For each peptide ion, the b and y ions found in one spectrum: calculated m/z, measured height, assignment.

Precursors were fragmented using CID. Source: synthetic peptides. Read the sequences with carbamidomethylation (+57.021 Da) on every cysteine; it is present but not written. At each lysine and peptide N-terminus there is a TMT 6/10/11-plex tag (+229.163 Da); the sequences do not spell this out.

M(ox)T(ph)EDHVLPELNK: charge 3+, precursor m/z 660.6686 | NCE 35
376.2757	0.100 [y1+]
377.2056	0.020 [b1+]
415.2527	0.450 [y5++]
470.1777	0.490 [b5++]
471.7947	0.180 [y6++]
490.3187	0.180 [y2+]
519.7119	0.730 [b6++]
558.2196	0.040 [b2+]
576.2539	0.760 [b7++]
589.8584	0.050 [y8++]
603.4027	0.200 [y3+]
624.7803	0.030 [b8++]
647.3718	0.030 [y9++]
687.2622	0.010 [b3+]
689.3016	0.080 [b9++]
711.8931	0.070 [y10++]
732.4453	0.070 [y4+]
745.8436	0.100 [b10++]
802.2891	0.070 [b4+]
829.4981	1.000 [y5+]
939.3481	0.040 [b5+]
942.5822	0.140 [y6+]
1038.4165	0.050 [b6+]
1041.6505	0.020 [y7+]
1151.5005	0.140 [b7+]

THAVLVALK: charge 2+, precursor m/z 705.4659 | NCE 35
319.6948	0.010 [b4++]
331.2179	0.270 [b1+]
376.2757	0.690 [y1+]
425.7710	0.020 [b6++]
461.2896	0.030 [b7++]
468.2768	0.450 [b2+]
489.3598	0.600 [y2+]
539.3139	0.680 [b3+]
540.3605	0.300 [y8++]
560.3969	1.000 [y3+]
638.3823	0.830 [b4+]
659.4653	0.740 [y4+]
751.4664	0.620 [b5+]
772.5494	0.850 [y5+]
850.5348	0.640 [b6+]
871.6178	0.730 [y6+]
921.5719	0.540 [b7+]
942.6549	0.510 [y7+]
1034.6560	0.270 [b8+]
1079.7139	0.330 [y8+]

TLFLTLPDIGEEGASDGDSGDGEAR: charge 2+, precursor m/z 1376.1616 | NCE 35
432.2201	0.211 [y4+]
444.3019	0.184 [b2+]
591.3704	0.526 [b3+]
604.2686	0.079 [y6+]
661.7582	0.053 [y14++]
691.3005	0.579 [y7+]
704.4544	0.368 [b4+]
754.7902	0.026 [y16++]
805.5021	0.553 [b5+]
806.3275	0.237 [y8+]
811.3323	0.026 [y17++]
863.3489	0.842 [y9+]
868.8457	0.053 [y18++]
917.3721	0.079 [y19++]
918.5862	0.579 [b6+]
973.9141	0.079 [y20++]
978.3759	0.079 [y10+]
1015.6389	0.158 [b7+]
1024.4380	0.053 [y21++]
1065.4080	0.158 [y11+]
1080.9800	0.026 [y22++]
1130.6659	0.526 [b8+]
1136.4451	0.105 [y12+]
1154.5142	0.053 [y23++]
1193.4666	0.290 [y13+]
1211.0563	0.079 [y24++]
1243.7500	0.263 [b9+]
1300.7714	0.211 [b10+]
1322.5092	0.395 [y14+]
1429.8140	0.132 [b11+]
1451.5518	0.053 [y15+]
1508.5731	0.263 [y16+]
1558.8566	0.158 [b12+]
1615.8781	0.053 [b13+]
1621.6572	0.710 [y17+]
1686.9152	0.053 [b14+]
1736.6842	0.053 [y18+]
1773.9471	0.079 [b15+]
1833.7369	1.000 [y19+]
1888.9741	0.342 [b16+]
1946.8210	0.237 [y20+]

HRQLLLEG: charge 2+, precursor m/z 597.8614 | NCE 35
318.1660	0.080 [y3+]
367.2291	0.040 [b1+]
382.7401	0.080 [b4++]
431.2500	0.190 [y4+]
439.2821	0.690 [b5++]
495.8241	0.540 [b6++]
523.3303	0.070 [b2+]
544.3341	0.070 [y5+]
560.3455	1.000 [b7++]
651.3888	0.120 [b3+]
764.4729	0.030 [b4+]
828.4938	0.060 [y7+]
877.5569	0.070 [b5+]
990.6410	0.050 [b6+]